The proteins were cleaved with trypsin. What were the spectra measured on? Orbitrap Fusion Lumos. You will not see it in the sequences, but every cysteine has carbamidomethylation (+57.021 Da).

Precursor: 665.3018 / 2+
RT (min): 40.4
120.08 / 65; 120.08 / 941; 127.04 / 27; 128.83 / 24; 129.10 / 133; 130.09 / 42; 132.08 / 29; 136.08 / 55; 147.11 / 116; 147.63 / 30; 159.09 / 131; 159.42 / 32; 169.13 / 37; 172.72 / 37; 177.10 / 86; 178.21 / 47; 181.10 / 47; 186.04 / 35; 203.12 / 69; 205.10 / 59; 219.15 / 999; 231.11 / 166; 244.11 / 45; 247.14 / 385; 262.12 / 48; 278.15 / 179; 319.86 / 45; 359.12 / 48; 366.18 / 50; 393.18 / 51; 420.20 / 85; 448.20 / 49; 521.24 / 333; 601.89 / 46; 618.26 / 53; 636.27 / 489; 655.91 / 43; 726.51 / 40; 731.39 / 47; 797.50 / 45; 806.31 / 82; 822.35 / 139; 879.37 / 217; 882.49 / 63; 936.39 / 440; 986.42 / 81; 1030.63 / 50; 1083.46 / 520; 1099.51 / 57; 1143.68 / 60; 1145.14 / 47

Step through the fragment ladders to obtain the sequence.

The precursor has m/z 665.3018 and charge 2+, which gives a neutral mass of 1328.589 Da.

With water plus a proton (19.018) as the starting point, the y ladder from the C-terminus reads:
y1 147.11: +128.09 = K
y2 278.15: +131.04 = M
y3 393.18: +115.03 = D
y? 521.24: +128.06 = a gap (could be Q, or A + G, in either order)
y? 636.27: +115.03 = maybe D
y? 822.35: +186.08 = W
y? 879.37: +57.02 = G
y? 936.39: +57.02 = G
y? 1083.46: +147.07 = F
Last y -> MH+ (whole peptide): 246.14 = a gap (could be F + V, in either order)

So far the sequence reads {246.14}FGGW{115.03}{128.06}DMK, with masses in place of the unread parts.

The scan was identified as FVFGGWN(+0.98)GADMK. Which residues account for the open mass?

FV weighs 246.137, for the gap of 246.14.
N(+0.98) weighs 115.027, for the gap of 115.03.
GA weighs 128.059, for the gap of 128.06.
Whole peptide: calculated 1328.586 Da, measured 1328.589.

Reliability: almost certain, 99%
Explained peaks: 219.15 a2, 120.08 imm F, 1083.46 y10, 636.27 y6, 936.39 y9, 247.14 b2, 521.24 y5, 879.37 y8, 278.15 y2, 822.35 y7, 129.10 y1-H2O, 159.09 imm W, 147.11 y1, 177.10 internal FG-CO, 205.10 internal FG, 618.26 y6-H2O, 393.18 y3, 448.20 internal FGGW, 262.12 internal FGG, 359.12 internal N(+0.98)GAD, 244.11 internal GW, 130.09 y1-NH3